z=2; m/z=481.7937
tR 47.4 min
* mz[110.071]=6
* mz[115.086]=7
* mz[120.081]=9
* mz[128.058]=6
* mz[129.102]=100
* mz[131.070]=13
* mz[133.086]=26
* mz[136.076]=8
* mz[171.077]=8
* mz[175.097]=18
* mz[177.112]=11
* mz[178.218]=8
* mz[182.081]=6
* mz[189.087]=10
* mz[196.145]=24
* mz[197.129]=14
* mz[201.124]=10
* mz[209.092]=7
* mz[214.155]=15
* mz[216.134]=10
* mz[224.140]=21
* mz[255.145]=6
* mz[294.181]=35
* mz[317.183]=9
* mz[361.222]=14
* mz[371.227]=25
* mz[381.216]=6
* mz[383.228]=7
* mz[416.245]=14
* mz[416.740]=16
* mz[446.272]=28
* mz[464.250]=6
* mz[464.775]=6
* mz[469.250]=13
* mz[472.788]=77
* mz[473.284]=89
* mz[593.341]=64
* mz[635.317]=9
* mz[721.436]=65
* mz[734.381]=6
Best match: QLKFARSL
P(correct): 0.99
Modified residues: none
Formula: C44H75N13O11
Precursor error: +2.0 ppm
Share of listed intensity explained: 49%
Cleavages seen: 4 of 7
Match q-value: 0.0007
Protein: Large ribosomal subunit protein eL15 (RPL15, P61313)
Position in protein: 91-98
Species: Homo sapiens
Order not fixed by the main ion series: Q1-L2, A5-S7
Peak labels:
473.284 → precursor-NH3++
472.788 → precursor-H2O++
721.436 → y6
593.341 → y5
446.272 → y4
224.140 → b2-H2O
214.155 → a2
416.245 → b7++
361.222 → y6++
201.124 → y2-H2O
120.081 → F immonium

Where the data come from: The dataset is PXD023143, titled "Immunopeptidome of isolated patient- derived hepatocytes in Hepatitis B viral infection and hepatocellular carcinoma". The sample originates from Homo sapiens. Conditions of this sample: extract: HLA-I bound peptides (immunoprecipitation). The workflow contained no protease digestion step. Which instrument and fragmentation? Orbitrap Fusion Lumos and HCD.